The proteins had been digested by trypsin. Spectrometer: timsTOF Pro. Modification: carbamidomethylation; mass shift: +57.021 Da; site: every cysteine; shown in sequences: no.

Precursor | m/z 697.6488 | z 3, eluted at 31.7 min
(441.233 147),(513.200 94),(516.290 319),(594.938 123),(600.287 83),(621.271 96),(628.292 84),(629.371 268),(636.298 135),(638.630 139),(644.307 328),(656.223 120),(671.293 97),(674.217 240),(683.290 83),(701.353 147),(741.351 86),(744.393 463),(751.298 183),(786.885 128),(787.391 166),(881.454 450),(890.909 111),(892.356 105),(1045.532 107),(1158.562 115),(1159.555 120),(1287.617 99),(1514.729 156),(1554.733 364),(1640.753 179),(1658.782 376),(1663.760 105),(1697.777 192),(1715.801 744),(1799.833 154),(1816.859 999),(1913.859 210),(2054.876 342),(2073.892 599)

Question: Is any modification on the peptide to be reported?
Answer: No.

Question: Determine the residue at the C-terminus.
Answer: R, that is, arginine.

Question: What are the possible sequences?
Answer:
- CNTGSGNIENYHDINQVR, 0.99

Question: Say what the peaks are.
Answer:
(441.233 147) y7++,(513.200 94) unassigned,(516.290 319) y4+,(594.938 123) unassigned,(600.287 83) unassigned,(621.271 96) unassigned,(628.292 84) unassigned,(629.371 268) y5+,(636.298 135) unassigned,(638.630 139) unassigned,(644.307 328) y10++,(656.223 120) unassigned,(671.293 97) unassigned,(674.217 240) b7-NH3+,(683.290 83) unassigned,(701.353 147) unassigned,(741.351 86) unassigned,(744.393 463) y6+,(751.298 183) unassigned,(786.885 128) unassigned,(787.391 166) unassigned,(881.454 450) y7+,(890.909 111) unassigned,(892.356 105) unassigned,(1045.532 107) unassigned,(1158.562 115) y9+,(1159.555 120) y9+ M+1,(1287.617 99) y10+,(1514.729 156) y12+,(1554.733 364) y13-NH3+,(1640.753 179) y14-H2O+,(1658.782 376) y14+,(1663.760 105) unassigned,(1697.777 192) y15-H2O+,(1715.801 744) y15+,(1799.833 154) y16-NH3+,(1816.859 999) y16+,(1913.859 210) y17-NH3+,(2054.876 342) unassigned,(2073.892 599) unassigned

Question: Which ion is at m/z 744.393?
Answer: The ion observed at m/z 744.393 is y6+. It represents the last 6 residues (DINQVR), charge 1+.

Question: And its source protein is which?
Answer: Alpha-amylase (A0A8C2HG79, Cyprinus carpio), residues 171 to 188 (shared; other genes: 5).

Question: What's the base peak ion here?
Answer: m/z 1816.859 is y16+: the last 16 residues (TGSGNIENYHDINQVR), charge 1+.

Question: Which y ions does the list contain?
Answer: y4, y5, y6, y7, y9, y10, y12, y14, y15 and y16.